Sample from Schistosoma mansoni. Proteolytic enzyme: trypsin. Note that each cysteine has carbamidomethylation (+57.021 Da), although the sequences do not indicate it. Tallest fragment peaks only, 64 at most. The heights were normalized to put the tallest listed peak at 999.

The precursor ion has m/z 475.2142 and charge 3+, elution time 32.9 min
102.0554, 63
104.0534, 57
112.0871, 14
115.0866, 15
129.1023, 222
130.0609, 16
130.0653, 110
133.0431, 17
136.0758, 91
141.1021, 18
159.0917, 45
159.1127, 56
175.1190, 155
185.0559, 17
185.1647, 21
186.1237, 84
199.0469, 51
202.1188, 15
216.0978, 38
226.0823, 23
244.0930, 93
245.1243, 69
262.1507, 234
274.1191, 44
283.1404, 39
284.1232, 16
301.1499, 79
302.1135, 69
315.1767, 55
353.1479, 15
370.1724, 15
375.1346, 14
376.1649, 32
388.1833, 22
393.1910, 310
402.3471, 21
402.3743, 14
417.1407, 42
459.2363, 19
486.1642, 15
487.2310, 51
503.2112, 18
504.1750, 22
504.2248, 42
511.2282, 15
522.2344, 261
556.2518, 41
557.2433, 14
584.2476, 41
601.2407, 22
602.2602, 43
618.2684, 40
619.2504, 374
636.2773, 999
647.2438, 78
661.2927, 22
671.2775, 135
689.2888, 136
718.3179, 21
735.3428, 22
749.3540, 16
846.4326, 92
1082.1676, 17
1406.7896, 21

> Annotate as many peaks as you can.
y5: 636.2773
y5-17: 619.2504
y3: 393.1910
y4: 522.2344
y2: 262.1507
y1: 175.1190
b6: 689.2888
b6-18: 671.2775
internal NE: 244.0930
b2: 186.1237
b3: 301.1499
internal DW: 302.1135
y2-17: 245.1243
imm(E): 102.0554
imm(M): 104.0534
b4: 487.2310
imm(W): 159.0917
internal DW-28: 274.1191
b5: 602.2602
y4-18: 504.2248
internal DWD: 417.1407
b5-18: 584.2476
y5-18: 618.2684
b3-18: 283.1404
internal NE-28: 216.0978
y3-17: 376.1649
internal NE-18: 226.0823
a6: 661.2927
y6: 735.3428
internal DWDS: 504.1750
y6-17: 718.3179
a4: 459.2363
b3-17: 284.1232
internal NEM: 375.1346
imm(R-17): 112.0871

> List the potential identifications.
1. GKDWDSVNEMSR 99%

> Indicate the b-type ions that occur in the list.
b2, b3, b4, b5 and b6.

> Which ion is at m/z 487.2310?
The ion observed at m/z 487.2310 is b4. It represents the first 4 residues (GKDW), charge 1+.